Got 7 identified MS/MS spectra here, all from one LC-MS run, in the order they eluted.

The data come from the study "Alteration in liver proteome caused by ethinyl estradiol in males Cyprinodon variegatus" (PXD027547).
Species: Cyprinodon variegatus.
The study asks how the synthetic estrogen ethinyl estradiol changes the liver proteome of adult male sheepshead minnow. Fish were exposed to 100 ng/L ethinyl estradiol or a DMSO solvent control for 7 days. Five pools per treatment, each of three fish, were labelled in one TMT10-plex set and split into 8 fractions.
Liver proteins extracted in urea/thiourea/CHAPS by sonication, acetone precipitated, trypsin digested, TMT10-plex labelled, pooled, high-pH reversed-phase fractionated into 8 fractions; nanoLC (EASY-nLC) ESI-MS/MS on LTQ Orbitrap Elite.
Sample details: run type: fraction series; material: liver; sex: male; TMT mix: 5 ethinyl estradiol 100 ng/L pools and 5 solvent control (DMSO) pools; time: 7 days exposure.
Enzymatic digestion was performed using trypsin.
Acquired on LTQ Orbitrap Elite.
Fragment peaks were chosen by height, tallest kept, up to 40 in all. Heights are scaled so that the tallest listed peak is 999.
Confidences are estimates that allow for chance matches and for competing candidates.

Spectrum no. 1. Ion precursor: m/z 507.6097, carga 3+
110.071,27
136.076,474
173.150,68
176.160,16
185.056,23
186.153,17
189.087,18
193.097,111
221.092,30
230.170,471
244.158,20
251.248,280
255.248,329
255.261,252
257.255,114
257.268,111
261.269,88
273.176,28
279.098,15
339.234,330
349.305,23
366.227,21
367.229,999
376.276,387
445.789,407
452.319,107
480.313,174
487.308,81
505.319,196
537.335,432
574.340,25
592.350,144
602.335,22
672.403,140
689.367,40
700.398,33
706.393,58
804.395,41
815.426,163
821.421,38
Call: (tmt)-HIGYDNSEK(tmt) (near certain)
PTMs: a TMT 6/10/11-plex tag on the N-terminus and a TMT 6/10/11-plex tag on K9
Calculated mass: 1519.8037 Da
Explained intensity: 71%
Identified fragments: b1 = 367.229 | immonium Y = 136.076 | whole tag = 230.170 | b3 = 537.335 | y1 = 376.276 | a1 = 339.234 | y2 = 505.319 | b2 = 480.313 | b5 = 815.426 | y3 = 592.350 | a4 = 672.403 | int GY-CO = 193.097 | a2 = 452.319 | y2-H2O = 487.308 | y4 = 706.393 | y5-NH3 = 804.395 | y4-NH3 = 689.367 | y5 = 821.421 | b4 = 700.398 | int GY = 221.092 | immonium H = 110.071 | y3-H2O = 574.340 | y2-H2O++ = 244.158 | int YD = 279.098

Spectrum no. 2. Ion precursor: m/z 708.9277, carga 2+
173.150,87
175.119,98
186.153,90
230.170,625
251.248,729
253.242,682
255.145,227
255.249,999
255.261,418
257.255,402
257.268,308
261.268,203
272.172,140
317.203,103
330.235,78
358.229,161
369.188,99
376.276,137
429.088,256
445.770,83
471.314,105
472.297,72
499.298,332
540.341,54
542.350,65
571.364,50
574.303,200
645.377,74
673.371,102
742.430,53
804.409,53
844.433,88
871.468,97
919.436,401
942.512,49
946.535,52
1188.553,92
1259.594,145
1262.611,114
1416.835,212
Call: (tmt)-QLAAEEAVK(tmt) (very likely)
PTMs: a TMT 6/10/11-plex tag on the N-terminus and a TMT 6/10/11-plex tag on K9
Calculated mass: 1415.8390 Da
Explained intensity: 17%
Identified fragments: whole tag = 230.170 | b1 = 358.229 | y1 = 376.276 | b2 = 471.314 | b6 = 871.468 | a1 = 330.235 | b3 = 542.350 | b5 = 742.430 | y7 = 946.535 | b7 = 942.512
Likely also present: (tmt)-SQEVMDINPR/2 at m/z 709.37, with y1 = 175.119 | y2 = 272.172 | y4 = 499.298 | b3 = 574.303 | b4 = 673.371 | b5 = 804.409 | y7 = 844.433 | b6 = 919.436

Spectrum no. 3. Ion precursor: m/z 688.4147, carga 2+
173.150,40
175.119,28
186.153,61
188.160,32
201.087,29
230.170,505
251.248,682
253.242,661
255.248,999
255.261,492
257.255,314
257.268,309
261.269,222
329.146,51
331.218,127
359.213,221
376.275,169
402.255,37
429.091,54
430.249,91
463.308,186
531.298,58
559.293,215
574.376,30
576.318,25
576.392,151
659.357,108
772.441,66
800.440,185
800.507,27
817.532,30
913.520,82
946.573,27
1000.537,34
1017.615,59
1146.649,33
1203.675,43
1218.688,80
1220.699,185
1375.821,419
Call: (tmt)-EAEQLLSK(tmt) (near certain)
PTMs: a TMT 6/10/11-plex tag on the N-terminus and a TMT 6/10/11-plex tag on K8
Calculated mass: 1374.8124 Da
Explained intensity: 38%
Identified fragments: whole tag = 230.170 | p = 1375.821 | b1 = 359.213 | b3 = 559.293 | y2 = 463.308 | b5 = 800.440 | y1 = 376.275 | y3 = 576.392 | a1 = 331.218 | b2 = 430.249 | b6 = 913.520 | a5 = 772.441 | y7 = 1017.615 | a3 = 531.298 | int AEQ = 329.146 | a2 = 402.255 | y5 = 817.532 | y6 = 946.573 | y5-NH3 = 800.507

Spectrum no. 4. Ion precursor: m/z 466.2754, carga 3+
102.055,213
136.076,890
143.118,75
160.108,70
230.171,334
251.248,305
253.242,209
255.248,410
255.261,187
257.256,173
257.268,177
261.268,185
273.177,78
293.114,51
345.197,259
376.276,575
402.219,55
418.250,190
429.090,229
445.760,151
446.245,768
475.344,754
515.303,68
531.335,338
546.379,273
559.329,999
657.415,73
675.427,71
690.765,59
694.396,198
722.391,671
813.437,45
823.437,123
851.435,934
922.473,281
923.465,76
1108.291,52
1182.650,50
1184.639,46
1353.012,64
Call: (tmt)-DTLYEAVK(tmt) (near certain)
PTMs: a TMT 6/10/11-plex tag on the N-terminus and a TMT 6/10/11-plex tag on K8
Calculated mass: 1395.8015 Da
Explained intensity: 74%
Identified fragments: b3 = 559.329 | b5 = 851.435 | immonium Y = 136.076 | b2 = 446.245 | y2 = 475.344 | b4 = 722.391 | y1 = 376.276 | a3 = 531.335 | whole tag = 230.171 | b6 = 922.473 | y3 = 546.379 | b1 = 345.197 | immonium E = 102.055 | a4 = 694.396 | a2 = 418.250 | a5 = 823.437 | y4-H2O = 657.415 | y4 = 675.427 | int YE = 293.114

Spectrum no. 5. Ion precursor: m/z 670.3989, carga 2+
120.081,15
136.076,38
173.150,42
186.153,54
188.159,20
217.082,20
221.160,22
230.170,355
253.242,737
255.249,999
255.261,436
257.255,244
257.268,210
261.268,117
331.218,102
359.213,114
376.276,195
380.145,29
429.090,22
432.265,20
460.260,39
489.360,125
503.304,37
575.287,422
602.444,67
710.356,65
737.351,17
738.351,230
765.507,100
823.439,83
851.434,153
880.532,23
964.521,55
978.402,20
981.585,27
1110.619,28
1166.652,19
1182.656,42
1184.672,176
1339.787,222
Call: (tmt)-ETDYLIK(tmt) (near certain)
PTMs: a TMT 6/10/11-plex tag on the N-terminus and a TMT 6/10/11-plex tag on K7
Calculated mass: 1338.7801 Da
Explained intensity: 43%
Identified fragments: b3 = 575.287 | whole tag = 230.170 | b4 = 738.351 | p = 1339.787 | y1 = 376.276 | b5 = 851.434 | y2 = 489.360 | b1 = 359.213 | a1 = 331.218 | y4 = 765.507 | a5 = 823.439 | y3 = 602.444 | a4 = 710.356 | b6 = 964.521 | b2 = 460.260 | immonium Y = 136.076 | int TDY = 380.145 | y6 = 981.585 | y5 = 880.532 | a2 = 432.265

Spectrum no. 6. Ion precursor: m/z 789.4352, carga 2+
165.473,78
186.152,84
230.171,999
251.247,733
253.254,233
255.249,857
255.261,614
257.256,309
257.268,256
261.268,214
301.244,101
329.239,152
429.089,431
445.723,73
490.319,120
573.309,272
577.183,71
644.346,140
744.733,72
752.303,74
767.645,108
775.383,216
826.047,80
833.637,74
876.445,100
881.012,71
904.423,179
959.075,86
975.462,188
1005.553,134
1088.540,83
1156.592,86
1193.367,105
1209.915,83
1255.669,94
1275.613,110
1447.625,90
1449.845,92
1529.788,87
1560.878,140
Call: (tmt)-VEDAMEAINK(tmt) (near certain)
PTMs: a TMT 6/10/11-plex tag on the N-terminus and a TMT 6/10/11-plex tag on K10
Calculated mass: 1576.8536 Da
Explained intensity: 32%
Identified fragments: whole tag = 230.171 | b3 = 573.309 | b5 = 775.383 | b7 = 975.462 | b6 = 904.423 | b1 = 329.239 | b4 = 644.346 | y7 = 1005.553 | y2 = 490.319 | a1 = 301.244 | b8 = 1088.540

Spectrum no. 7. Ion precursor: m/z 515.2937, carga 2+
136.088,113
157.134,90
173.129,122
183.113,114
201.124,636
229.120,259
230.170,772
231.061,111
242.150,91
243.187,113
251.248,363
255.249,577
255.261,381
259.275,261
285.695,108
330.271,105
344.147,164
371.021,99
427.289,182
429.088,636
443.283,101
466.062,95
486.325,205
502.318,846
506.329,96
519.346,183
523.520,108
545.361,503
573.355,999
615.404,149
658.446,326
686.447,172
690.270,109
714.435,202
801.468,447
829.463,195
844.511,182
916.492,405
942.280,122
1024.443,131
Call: (ac)-AETAAPAK(tmt) (very likely)
PTMs: acetylation on the N-terminus and a TMT 6/10/11-plex tag on K8
Calculated mass: 1028.5705 Da
Explained intensity: 12%
Identified fragments: whole tag = 230.170 | y5 = 686.447 | b3 = 344.147 | y4 = 615.404